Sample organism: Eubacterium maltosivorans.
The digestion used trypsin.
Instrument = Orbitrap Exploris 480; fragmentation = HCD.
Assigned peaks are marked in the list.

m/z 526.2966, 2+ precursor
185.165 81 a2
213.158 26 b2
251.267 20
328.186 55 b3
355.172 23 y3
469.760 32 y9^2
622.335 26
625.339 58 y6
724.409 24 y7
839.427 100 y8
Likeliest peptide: LVDVAKAHQA - near certain
Elemental formula: C46H78N14O14; Error: -3.4 ppm; Cleavages seen: 5 of 9; Protein: Large ribosomal subunit protein bL20 (rplT, A0A4P9C512); Protein's organism: Eubacterium maltosivorans; Observed mass: 1050.579 Da